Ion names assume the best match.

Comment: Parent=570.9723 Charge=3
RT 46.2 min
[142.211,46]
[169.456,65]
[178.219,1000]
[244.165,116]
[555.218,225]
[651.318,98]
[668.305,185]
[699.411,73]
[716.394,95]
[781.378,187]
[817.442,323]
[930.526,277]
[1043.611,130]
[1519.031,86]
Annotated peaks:
y2 +PK	244.165
y5 +K(gg)TE	716.394
y6 +T	817.442
y7 +L	930.526
y8 +L	1043.611
b5	555.218
b6 +L	668.305
b7 +L	781.378
Peptide: HSENSLLLTK(gg)TEPK
Conf.: 90%
Mods: a diglycine remnant of ubiquitin on K10
Chemical formula: C73H123N21O26
Theoretical neutral mass: 1709.8948 Da
Mass error: +0.2 ppm
Bonds covered: 6 of 13
Taxon: Homo sapiens
Residues the ladder does not order: H1-S5, K10-E12, P13-K14

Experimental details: Species: Homo sapiens. Recorded for this sample: strain: HEK293T; material: cells; genotype: mysterin wild type overexpression; extract: K-ε-GG ubiquitin remnant peptide enrichment. The digest was prepared with trypsin. The instrument in this experiment was Orbitrap Fusion Lumos; ions were fragmented by HCD.